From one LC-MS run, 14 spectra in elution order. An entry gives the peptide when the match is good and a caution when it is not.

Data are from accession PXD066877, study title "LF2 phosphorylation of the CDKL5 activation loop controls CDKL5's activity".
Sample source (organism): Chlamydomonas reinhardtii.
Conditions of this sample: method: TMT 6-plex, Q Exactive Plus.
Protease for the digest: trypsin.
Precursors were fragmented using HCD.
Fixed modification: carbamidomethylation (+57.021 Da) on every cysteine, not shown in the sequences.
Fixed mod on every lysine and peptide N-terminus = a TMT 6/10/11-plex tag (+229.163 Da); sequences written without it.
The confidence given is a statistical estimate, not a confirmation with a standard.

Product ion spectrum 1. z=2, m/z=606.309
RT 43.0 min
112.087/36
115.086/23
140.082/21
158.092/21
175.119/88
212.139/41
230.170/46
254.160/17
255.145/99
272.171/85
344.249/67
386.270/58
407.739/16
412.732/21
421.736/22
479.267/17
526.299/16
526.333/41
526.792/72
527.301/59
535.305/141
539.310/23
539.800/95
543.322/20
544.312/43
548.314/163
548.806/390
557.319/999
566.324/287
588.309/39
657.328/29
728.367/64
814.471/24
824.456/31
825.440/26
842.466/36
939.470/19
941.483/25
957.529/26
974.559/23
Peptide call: RAS[+79.9663]GTGTPR [very likely] or RASGTGT[+79.9663]PR [long shot]
Mods: phosphorylation on S3
Neutral mass: 1210.603 Da
Ions assigned for the first candidate: 175.119 -> y1 | 272.171 -> y2 | 588.309 -> y6 | 386.270 -> b1 | 158.092 -> y1-NH3 | 254.160 -> y2-H2O | 255.145 -> y2-NH3 | 657.328 -> y7-H3PO4 | 728.367 -> y8-H3PO4 | 526.333 -> b3-H3PO4 | 842.466 -> b7-H3PO4 | 421.736 -> b7-H3PO4^2 | 557.319 -> prec-H3PO4^2 | 112.087 -> imm R-NH3 | 230.170 -> cleaved tag

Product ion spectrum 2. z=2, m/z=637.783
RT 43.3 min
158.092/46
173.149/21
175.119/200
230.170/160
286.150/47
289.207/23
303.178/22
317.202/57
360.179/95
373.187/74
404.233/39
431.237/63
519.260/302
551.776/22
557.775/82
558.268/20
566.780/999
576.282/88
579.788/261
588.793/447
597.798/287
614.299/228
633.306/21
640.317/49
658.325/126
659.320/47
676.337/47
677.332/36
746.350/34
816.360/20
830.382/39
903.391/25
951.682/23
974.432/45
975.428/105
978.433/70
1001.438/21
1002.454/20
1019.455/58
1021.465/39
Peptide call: SSGDGAGT[+79.9663]ASR [toss-up] or SSDGGAGT[+79.9663]ASR [long shot] or SSGDGAGTAS[+79.9663]R [long shot]
Neutral mass: 1273.551 Da
Ions assigned for the first candidate: 175.119 -> y1 | 317.202 -> b1 | 404.233 -> b2 | 576.282 -> b4 | 633.306 -> b5 | 158.092 -> y1-NH3 | 558.268 -> b4-H2O | 289.207 -> a1 | 588.793 -> prec-H3PO4^2 | 230.170 -> cleaved tag

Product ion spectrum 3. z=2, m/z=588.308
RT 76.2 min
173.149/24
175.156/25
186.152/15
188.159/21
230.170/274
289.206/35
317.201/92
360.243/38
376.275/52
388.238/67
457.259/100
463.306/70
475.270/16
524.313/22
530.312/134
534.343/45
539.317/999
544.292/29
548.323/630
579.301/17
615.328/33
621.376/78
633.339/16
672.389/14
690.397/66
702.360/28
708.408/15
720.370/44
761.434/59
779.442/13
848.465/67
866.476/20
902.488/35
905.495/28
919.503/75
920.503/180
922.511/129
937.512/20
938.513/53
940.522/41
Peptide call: SAS[+79.9663]SASK [likely] or SASS[+79.9663]ASK [long shot]
Neutral mass: 1174.601 Da
Ions assigned for the first candidate: 376.275 -> y1 | 463.306 -> y2 | 534.343 -> y3 | 621.376 -> y4 | 317.201 -> b1 | 388.238 -> b2 | 690.397 -> y5-H3PO4 | 761.434 -> y6-H3PO4 | 457.259 -> b3-H3PO4 | 544.292 -> b4-H3PO4 | 615.328 -> b5-H3PO4 | 702.360 -> b6-H3PO4 | 289.206 -> a1 | 360.243 -> a2 | 539.317 -> prec-H3PO4^2 | 579.301 -> prec-H2O^2 | 230.170 -> cleaved tag

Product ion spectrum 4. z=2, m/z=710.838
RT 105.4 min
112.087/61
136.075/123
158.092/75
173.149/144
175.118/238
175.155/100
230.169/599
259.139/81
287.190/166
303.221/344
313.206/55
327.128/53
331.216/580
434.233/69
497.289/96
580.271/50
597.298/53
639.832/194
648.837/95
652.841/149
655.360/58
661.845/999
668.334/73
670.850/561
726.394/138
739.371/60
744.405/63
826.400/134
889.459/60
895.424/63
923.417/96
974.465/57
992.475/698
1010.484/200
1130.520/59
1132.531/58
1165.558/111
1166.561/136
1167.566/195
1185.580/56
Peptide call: TPS[+79.9663]SAAYGTTR [very likely]
Mods: phosphorylation on S3
Neutral mass: 1419.661 Da
Ions assigned: 175.118 -> y1 | 434.233 -> y4 | 597.298 -> y5 | 668.334 -> y6 | 739.371 -> y7 | 826.400 -> y8 | 331.216 -> b1 | 158.092 -> y1-NH3 | 259.139 -> y2-NH3 | 580.271 -> y5-NH3 | 895.424 -> y9-H3PO4 | 992.475 -> y10-H3PO4 | 497.289 -> b3-H3PO4 | 655.360 -> b5-H3PO4 | 726.394 -> b6-H3PO4 | 889.459 -> b7-H3PO4 | 303.221 -> a1 | 661.845 -> prec-H3PO4^2 | 112.087 -> imm R-NH3 | 136.075 -> imm Y | 230.169 -> cleaved tag

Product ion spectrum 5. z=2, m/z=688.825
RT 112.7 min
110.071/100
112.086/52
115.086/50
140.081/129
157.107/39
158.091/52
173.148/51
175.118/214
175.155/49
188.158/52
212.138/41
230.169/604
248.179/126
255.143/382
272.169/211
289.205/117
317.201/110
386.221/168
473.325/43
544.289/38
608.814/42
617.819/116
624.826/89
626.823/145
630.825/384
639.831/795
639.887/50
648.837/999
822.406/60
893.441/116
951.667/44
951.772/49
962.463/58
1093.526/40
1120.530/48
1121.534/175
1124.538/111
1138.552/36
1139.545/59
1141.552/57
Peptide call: SS[+79.9663]ASFTGGTPR [near certain]
Mods: phosphorylation on S2
Neutral mass: 1375.635 Da
Ions assigned: 175.118 -> y1 | 272.169 -> y2 | 822.406 -> y8 | 893.441 -> y9 | 317.201 -> b1 | 157.107 -> y1-H2O | 158.091 -> y1-NH3 | 255.143 -> y2-NH3 | 962.463 -> y10-H3PO4 | 386.221 -> b2-H3PO4 | 544.289 -> b4-H3PO4 | 289.205 -> a1 | 639.831 -> prec-H3PO4^2 | 112.086 -> imm R-NH3 | 230.169 -> cleaved tag

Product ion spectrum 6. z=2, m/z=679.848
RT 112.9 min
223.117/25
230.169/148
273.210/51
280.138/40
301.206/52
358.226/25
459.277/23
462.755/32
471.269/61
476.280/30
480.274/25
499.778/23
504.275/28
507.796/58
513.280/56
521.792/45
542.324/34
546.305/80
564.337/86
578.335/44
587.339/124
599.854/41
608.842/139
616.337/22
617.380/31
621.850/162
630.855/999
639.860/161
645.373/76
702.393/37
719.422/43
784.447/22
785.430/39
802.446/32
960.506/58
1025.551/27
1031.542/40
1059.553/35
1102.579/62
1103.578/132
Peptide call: AGTSVGT[+79.9663]RTLS [very likely] or AGTSVGTRT[+79.9663]LS [long shot]
Mods: phosphorylation on T7
Neutral mass: 1357.681 Da
Ions assigned for the first candidate: 476.280 -> y4 | 301.206 -> b1 | 358.226 -> b2 | 459.277 -> b3 | 546.305 -> b4 | 645.373 -> b5 | 702.393 -> b6 | 616.337 -> y6-H3PO4 | 960.506 -> y10-H3PO4 | 785.430 -> b7-H3PO4 | 471.269 -> b8-H3PO4^2 | 521.792 -> b9-H3PO4^2 | 578.335 -> b10-H3PO4^2 | 273.210 -> a1 | 617.380 -> a5 | 630.855 -> prec-H3PO4^2 | 230.169 -> cleaved tag

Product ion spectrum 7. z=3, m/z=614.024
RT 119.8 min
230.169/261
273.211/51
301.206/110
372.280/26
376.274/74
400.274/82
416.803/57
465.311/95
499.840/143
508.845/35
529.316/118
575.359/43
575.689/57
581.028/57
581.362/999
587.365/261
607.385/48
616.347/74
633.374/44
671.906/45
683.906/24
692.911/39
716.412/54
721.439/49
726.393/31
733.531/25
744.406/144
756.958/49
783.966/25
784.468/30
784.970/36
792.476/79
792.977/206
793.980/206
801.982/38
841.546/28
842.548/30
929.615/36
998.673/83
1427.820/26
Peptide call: AVESQPS[+79.9663]VKK [near certain]
Mods: phosphorylation on S7
Neutral mass: 1839.050 Da
Ions assigned: 376.274 -> y1 | 733.531 -> y2 | 416.803 -> y3^2 | 301.206 -> b1 | 400.274 -> b2 | 529.316 -> b3 | 616.347 -> b4 | 744.406 -> b5 | 998.673 -> y5-H3PO4 | 499.840 -> y5-H3PO4^2 | 607.385 -> y7-H3PO4^2 | 671.906 -> y8-H3PO4^2 | 721.439 -> y9-H3PO4^2 | 726.393 -> b5-H2O | 683.906 -> b9-H3PO4^2 | 273.211 -> a1 | 372.280 -> a2 | 716.412 -> a5 | 581.362 -> prec-H3PO4^3 | 230.169 -> cleaved tag

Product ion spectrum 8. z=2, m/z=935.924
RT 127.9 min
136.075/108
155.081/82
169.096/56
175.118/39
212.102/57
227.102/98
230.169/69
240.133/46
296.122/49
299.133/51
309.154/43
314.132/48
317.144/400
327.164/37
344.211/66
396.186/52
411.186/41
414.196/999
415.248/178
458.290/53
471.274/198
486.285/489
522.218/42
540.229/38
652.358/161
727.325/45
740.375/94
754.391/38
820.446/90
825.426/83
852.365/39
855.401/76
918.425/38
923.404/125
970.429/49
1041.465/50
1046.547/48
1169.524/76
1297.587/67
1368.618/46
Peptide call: NAAPS[+79.9663]PAPEPSEPPGGS [near certain]
Mods: phosphorylation on S5
Neutral mass: 1869.833 Da
Ions assigned: 317.144 -> y4 | 414.196 -> y5 | 727.325 -> y8 | 344.211 -> b1 | 415.248 -> b2 | 486.285 -> b3 | 918.425 -> b7 | 299.133 -> y4-H2O | 396.186 -> y5-H2O | 652.358 -> b5-H3PO4 | 820.446 -> b7-H3PO4 | 1046.547 -> b9-H3PO4 | 458.290 -> a3 | 155.081 -> int(PG) | 169.096 -> int(AP) | 212.102 -> int(PGG) | 227.102 -> int(PE) | 240.133 -> int(AAP) | 296.122 -> int(EPS-H2O) | 309.154 -> int(PPGG) | 314.132 -> int(EPS) | 411.186 -> int(PEPS) | 540.229 -> int(PEPSE) | 230.169 -> cleaved tag

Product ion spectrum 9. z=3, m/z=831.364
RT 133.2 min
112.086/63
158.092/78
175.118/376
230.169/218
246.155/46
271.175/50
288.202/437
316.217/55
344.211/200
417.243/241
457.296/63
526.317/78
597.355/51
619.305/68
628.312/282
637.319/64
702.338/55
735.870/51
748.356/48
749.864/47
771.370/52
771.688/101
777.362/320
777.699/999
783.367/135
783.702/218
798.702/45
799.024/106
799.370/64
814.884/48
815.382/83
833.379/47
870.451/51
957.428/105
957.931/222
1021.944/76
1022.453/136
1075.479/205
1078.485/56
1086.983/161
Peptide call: NLS[+79.9663]ASGERNDGNAMM[+15.9949]SDEIR [likely] or NLS[+79.9663]ASGERNDGNAM[+15.9949]MSDEIR [long shot]
Neutral mass: 2491.070 Da
Ions assigned for the first candidate: 175.118 -> y1 | 288.202 -> y2 | 417.243 -> y3 | 619.305 -> y5 | 344.211 -> b1 | 457.296 -> b2 | 158.092 -> y1-NH3 | 271.175 -> y2-NH3 | 702.338 -> y6-CH4SO | 833.379 -> y7-CH4SO | 1075.479 -> y10-CH4SO | 526.317 -> b3-H3PO4 | 597.355 -> b4-H3PO4 | 870.451 -> b7-H3PO4 | 628.312 -> b10-H3PO4^2 | 814.884 -> b14-H3PO4^2 | 316.217 -> a1 | 798.702 -> prec-H3PO4^3 | 112.086 -> imm R-NH3 | 230.169 -> cleaved tag | 815.382 -> b14-H3PO4^2 isotope

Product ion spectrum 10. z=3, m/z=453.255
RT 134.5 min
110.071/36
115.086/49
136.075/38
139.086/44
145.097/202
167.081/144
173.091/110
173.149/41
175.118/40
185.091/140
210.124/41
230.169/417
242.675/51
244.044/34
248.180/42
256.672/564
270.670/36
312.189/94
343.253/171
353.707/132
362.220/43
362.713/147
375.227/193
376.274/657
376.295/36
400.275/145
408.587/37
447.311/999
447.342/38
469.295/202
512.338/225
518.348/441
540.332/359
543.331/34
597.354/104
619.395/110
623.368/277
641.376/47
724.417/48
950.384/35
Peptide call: LGS[+79.9663]ATTAAK [near certain]
Mods: phosphorylation on S3
Neutral mass: 1356.743 Da
Ions assigned: 376.274 -> y1 | 447.311 -> y2 | 518.348 -> y3 | 619.395 -> y4 | 343.253 -> b1 | 400.275 -> b2 | 469.295 -> b3-H3PO4 | 540.332 -> b4-H3PO4 | 641.376 -> b5-H3PO4 | 145.097 -> int(AT-CO) | 173.091 -> int(AT) | 230.169 -> cleaved tag

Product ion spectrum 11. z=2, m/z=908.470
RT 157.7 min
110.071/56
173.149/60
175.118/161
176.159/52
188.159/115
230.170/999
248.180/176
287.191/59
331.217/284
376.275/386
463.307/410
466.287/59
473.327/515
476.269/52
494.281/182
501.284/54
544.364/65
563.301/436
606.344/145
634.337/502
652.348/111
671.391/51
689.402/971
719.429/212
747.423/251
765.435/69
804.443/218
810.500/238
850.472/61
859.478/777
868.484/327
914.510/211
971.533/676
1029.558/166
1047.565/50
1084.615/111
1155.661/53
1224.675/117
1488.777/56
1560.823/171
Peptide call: TYS[+79.9663]AIGPQPESK [near certain]
Mods: phosphorylation on S3
Neutral mass: 1814.925 Da
Ions assigned: 376.275 -> y1 | 463.307 -> y2 | 689.402 -> y4 | 914.510 -> y6 | 971.533 -> y7 | 1084.615 -> y8 | 1155.661 -> y9 | 331.217 -> b1 | 494.281 -> b2 | 671.391 -> y4-H2O | 1224.675 -> y10-H3PO4 | 476.269 -> b2-H2O | 563.301 -> b3-H3PO4 | 634.337 -> b4-H3PO4 | 747.423 -> b5-H3PO4 | 804.443 -> b6-H3PO4 | 1029.558 -> b8-H3PO4 | 466.287 -> a2 | 859.478 -> prec-H3PO4^2 | 230.170 -> cleaved tag

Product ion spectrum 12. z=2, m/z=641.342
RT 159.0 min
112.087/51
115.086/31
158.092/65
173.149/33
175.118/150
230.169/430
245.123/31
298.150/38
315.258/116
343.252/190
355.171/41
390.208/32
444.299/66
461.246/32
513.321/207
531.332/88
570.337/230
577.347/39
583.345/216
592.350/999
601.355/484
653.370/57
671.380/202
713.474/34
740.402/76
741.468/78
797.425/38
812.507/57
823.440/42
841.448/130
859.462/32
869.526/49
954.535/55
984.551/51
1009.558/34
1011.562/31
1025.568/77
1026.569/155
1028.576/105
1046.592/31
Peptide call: LTS[+79.9663]PLAGASR [very likely] or LTSPLAGAS[+79.9663]R [long shot]
Mods: phosphorylation on S3
Neutral mass: 1280.669 Da
Ions assigned for the first candidate: 175.118 -> y1 | 390.208 -> y4 | 461.246 -> y5 | 671.380 -> y7 | 343.252 -> b1 | 444.299 -> b2 | 158.092 -> y1-NH3 | 245.123 -> y2-NH3 | 653.370 -> y7-H2O | 740.402 -> y8-H3PO4 | 841.448 -> y9-H3PO4 | 513.321 -> b3-H3PO4 | 315.258 -> a1 | 592.350 -> prec-H3PO4^2 | 112.087 -> imm R-NH3 | 230.169 -> cleaved tag

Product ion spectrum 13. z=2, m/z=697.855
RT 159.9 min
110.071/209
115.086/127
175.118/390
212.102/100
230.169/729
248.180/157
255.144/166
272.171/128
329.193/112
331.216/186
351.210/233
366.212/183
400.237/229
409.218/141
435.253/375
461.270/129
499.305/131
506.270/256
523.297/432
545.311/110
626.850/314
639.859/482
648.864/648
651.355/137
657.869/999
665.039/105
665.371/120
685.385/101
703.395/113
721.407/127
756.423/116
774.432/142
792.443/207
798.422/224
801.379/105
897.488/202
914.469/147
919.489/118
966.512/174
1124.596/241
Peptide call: TS[+79.9663]VFGAPPPGR [near certain]
Mods: phosphorylation on S2
Neutral mass: 1393.695 Da
Ions assigned: 175.118 -> y1 | 329.193 -> y3 | 523.297 -> y5 | 651.355 -> y7 | 798.422 -> y8 | 897.488 -> y9 | 331.216 -> b1 | 801.379 -> b5 | 409.218 -> y4-NH3 | 506.270 -> y5-NH3 | 966.512 -> y10-H3PO4 | 400.237 -> b2-H3PO4 | 499.305 -> b3-H3PO4 | 703.395 -> b5-H3PO4 | 774.432 -> b6-H3PO4 | 648.864 -> prec-H3PO4^2 | 230.169 -> cleaved tag

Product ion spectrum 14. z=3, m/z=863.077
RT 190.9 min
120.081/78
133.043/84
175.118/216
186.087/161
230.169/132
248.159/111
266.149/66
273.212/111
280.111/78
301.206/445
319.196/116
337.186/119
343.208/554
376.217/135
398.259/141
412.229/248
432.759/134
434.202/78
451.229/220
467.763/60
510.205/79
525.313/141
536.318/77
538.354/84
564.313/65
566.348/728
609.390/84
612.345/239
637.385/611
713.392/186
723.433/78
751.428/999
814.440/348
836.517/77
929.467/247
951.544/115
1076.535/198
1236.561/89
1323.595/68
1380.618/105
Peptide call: APPAANLSGTGSCFDTTSLS[+79.9663]PAR [near certain]
Mods: phosphorylation on S20
Neutral mass: 2586.209 Da
Ions assigned: 175.118 -> y1 | 343.208 -> y3 | 510.205 -> y4 | 301.206 -> b1 | 398.259 -> b2 | 566.348 -> b4 | 637.385 -> b5 | 751.428 -> b6 | 951.544 -> b8 | 412.229 -> y4-H3PO4 | 525.313 -> y5-H3PO4 | 612.345 -> y6-H3PO4 | 713.392 -> y7-H3PO4 | 814.440 -> y8-H3PO4 | 929.467 -> y9-H3PO4 | 1076.535 -> y10-H3PO4 | 1236.561 -> y11-H3PO4 | 1323.595 -> y12-H3PO4 | 1380.618 -> y13-H3PO4 | 273.212 -> a1 | 538.354 -> a4 | 609.390 -> a5 | 723.433 -> a6 | 186.087 -> int(AN) | 266.149 -> int(PPA) | 337.186 -> int(PPAA) | 451.229 -> int(PPAAN) | 564.313 -> int(PPAANL) | 120.081 -> imm F | 133.043 -> imm C(cam) | 230.169 -> cleaved tag